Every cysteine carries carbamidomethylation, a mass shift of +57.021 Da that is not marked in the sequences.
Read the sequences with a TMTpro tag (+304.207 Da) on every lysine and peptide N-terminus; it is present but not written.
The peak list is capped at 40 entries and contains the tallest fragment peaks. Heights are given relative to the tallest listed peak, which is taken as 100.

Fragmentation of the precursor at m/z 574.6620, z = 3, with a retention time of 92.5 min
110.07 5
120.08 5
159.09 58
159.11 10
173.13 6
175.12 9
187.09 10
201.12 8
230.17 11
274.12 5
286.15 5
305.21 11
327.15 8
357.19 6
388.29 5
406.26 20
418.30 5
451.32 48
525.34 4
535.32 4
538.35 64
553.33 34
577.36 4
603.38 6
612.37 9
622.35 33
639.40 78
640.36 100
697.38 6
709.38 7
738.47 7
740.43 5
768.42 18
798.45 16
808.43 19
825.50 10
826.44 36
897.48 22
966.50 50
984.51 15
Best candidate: TFSWASVTSK [0.99]
Modifications: only the fixed ones
Elemental formula: C67[13C]14H126N14[15N]4O22
Monoisotopic mass: 1720.9645 Da
Mass error: -0.2 ppm
Source protein: Ras GTPase-activating protein-binding protein 1 (G3bp1, P97855)
Taxon: Mus musculus
Precursor neutral mass: 1720.964 Da
Order not fixed by the main ion series: none
Interpreted peaks: y1 451.32; y2 538.35; y3 639.40; y4 738.47; y5 825.50; b1 406.26; b2 553.33; b3 640.36; b4 826.44; b5 897.48; b6 984.51; b2-H2O 535.32; b3-H2O 622.35; b4-H2O 808.43; b6-H2O 966.50; a2 525.34; a3 612.37; a4 798.45; internal VT-CO 173.13; internal VT 201.12; internal SW 274.12; immonium F 120.08; immonium W 159.09; tag ion 305.21

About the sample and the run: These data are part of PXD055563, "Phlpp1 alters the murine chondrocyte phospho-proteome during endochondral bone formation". Sample species: Mus musculus. Experimental condition: material: chondrocytes; extract: total protein (unenriched); fraction: 08. The proteins had been digested by trypsin. Tandem mass spectra were obtained on Orbitrap Fusion Lumos.